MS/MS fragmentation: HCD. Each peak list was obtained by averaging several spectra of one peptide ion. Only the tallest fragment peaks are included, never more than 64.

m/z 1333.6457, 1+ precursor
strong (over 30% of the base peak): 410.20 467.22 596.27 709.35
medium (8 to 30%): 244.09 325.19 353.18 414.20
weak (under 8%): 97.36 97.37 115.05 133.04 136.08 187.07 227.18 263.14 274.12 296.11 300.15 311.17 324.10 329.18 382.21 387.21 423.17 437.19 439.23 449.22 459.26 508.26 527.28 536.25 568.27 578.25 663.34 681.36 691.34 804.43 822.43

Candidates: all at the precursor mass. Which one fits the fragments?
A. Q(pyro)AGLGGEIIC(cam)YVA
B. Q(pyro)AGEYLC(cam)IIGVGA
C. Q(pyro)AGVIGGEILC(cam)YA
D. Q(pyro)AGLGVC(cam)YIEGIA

Select A (Q(pyro)AGLGGEIIC(cam)YVA).

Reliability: 99%
Peak annotations: 115.05: internal GG, 133.04: Imm-C(cam), 136.08: Imm-Y, 187.07: internal GE, 227.18: internal II, 244.09: internal GGE, 263.14: internal YV, 274.12: internal IC(cam), 296.11: internal C(cam)Y-CO, 300.15: internal GEI, 324.10: internal C(cam)Y, 325.19: a4, 353.18: b4, 382.21: a5, 387.21: internal IIC(cam), 410.20: b5, 423.17: internal C(cam)YV, 437.19: internal IC(cam)Y, 439.23: a6, 449.22: b6-H2O, 467.22: b6, 536.25: internal IC(cam)YV, 568.27: a7, 578.25: b7-H2O, 596.27: b7, 681.36: a8, 691.34: b8-H2O, 709.35: b8, 804.43: b9-H2O, 822.43: b9